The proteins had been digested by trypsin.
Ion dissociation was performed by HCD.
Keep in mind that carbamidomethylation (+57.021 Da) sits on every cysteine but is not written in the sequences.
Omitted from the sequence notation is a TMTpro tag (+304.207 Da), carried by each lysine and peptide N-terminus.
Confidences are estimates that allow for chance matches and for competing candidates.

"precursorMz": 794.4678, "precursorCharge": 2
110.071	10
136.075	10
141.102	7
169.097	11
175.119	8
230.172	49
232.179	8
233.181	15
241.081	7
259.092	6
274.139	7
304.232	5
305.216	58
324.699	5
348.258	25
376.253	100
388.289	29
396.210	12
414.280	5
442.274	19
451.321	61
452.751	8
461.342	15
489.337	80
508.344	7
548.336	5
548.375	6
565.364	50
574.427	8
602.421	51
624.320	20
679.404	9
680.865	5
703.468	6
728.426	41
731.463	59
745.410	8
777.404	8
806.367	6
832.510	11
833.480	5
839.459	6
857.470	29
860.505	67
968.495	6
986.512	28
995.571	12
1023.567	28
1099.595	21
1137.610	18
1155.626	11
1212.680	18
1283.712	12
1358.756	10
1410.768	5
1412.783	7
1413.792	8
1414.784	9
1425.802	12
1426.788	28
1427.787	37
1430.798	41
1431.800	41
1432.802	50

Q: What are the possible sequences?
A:
1) ALLEEYNK (prob. 0.99)

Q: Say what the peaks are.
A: 136.075 = Y immonium, 241.081 = EE-18 internal, 259.092 = EE internal, 305.216 = tag ion, 348.258 = a1, 376.253 = b1, 451.321 = y1, 461.342 = a2, 489.337 = b2, 548.336 = y2-17, 565.364 = y2, 574.427 = a3, 602.421 = b3, 703.468 = a4, 728.426 = y3, 731.463 = b4, 832.510 = a5, 839.459 = y4-18, 857.470 = y4, 860.505 = b5, 968.495 = y5-18, 986.512 = y5, 995.571 = a6, 1023.567 = b6, 1099.595 = y6, 1137.610 = b7, 1212.680 = y7

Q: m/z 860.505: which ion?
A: The peak at m/z 860.505 is the ion b5, which here means the first 5 residues (ALLEE), charge 1+.

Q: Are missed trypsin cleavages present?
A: There are none.

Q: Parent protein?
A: Dynactin subunit 3 (DCTN3, O75935), residues 149 to 156.